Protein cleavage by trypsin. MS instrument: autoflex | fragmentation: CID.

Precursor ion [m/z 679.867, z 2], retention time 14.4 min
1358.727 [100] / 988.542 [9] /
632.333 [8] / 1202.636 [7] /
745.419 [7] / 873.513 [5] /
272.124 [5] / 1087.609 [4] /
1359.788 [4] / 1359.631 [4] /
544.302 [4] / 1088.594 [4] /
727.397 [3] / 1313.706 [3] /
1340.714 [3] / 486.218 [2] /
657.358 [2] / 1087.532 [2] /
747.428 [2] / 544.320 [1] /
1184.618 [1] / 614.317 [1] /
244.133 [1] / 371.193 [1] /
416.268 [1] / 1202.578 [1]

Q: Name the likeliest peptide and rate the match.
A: (+57.02)-VDVDKLSEVAAR, probable, 85%

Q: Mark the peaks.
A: 272.124 -> b2 | 371.193 -> b3 | 486.218 -> b4 | 544.302 -> y10(2+) | 614.317 -> b5 | 632.333 -> y6 | 727.397 -> b6 | 745.419 -> y7 | 873.513 -> y8 | 988.542 -> y9 | 1087.609 -> y10 | 1184.618 -> b11 | 1202.636 -> y11 | 1358.727 -> prec

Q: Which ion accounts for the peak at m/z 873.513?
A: Identity of m/z 873.513: y8 - the last 8 residues (KLSEVAAR), charge 1+.

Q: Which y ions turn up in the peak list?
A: y6, y7, y8, y9, y10 and y11.